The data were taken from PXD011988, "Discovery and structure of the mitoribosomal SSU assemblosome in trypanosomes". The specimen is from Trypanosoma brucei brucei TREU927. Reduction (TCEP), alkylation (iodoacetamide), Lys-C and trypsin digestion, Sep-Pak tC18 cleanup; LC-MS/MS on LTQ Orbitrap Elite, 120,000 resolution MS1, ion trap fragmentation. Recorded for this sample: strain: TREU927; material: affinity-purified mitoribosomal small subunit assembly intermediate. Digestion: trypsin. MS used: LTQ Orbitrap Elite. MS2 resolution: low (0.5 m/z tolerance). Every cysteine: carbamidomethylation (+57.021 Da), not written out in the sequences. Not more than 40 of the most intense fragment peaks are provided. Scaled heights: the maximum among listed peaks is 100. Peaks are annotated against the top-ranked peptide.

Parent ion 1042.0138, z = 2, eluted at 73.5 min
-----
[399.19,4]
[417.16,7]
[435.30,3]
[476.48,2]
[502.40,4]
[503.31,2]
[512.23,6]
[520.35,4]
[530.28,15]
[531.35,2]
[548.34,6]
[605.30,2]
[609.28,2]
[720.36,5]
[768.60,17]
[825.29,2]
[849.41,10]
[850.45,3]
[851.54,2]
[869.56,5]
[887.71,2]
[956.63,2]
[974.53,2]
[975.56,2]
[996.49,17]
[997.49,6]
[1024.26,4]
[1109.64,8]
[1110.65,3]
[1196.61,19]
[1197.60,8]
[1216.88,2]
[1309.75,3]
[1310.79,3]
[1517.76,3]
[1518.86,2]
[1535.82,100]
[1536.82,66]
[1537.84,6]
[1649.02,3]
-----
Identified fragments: 476.48 y4, 605.30 y5 +E, 720.36 y6 +D, 849.41 y7 +E, 996.49 y8 +F, 1109.64 y9 +L, 1196.61 y10 +S, 1309.75 y11 +L, 1535.82 y13 +PE, 768.60 y13++, 435.30 b4, 548.34 b5 +I, 974.53 b9, 1517.76 y13-H2O, 417.16 b4-H2O, 530.28 b5-H2O, 869.56 b8-H2O, 956.63 b9-H2O, 520.35 a5, 850.45 y7 isotope, 997.49 y8 isotope, 1110.65 y9 isotope, 1197.60 y10 isotope, 1310.79 y11 isotope, 1536.82 y13 isotope
Matches: {"FISSIPELSLFEDETEAR": "high"}
Elemental formula: C93H143N21O33
Calculated monoisotopic mass: 2082.0157 Da
Mass error: -1.3 ppm
Bond coverage: 10 of 17
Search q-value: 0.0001
Protein: Uncharacterized protein (Tb11.18.0007, Q386T7)
Species: Trypanosoma brucei
Neutral mass: 2082.013 Da
Stretches of unproven order: F1-S4, P6-E7, T15-R18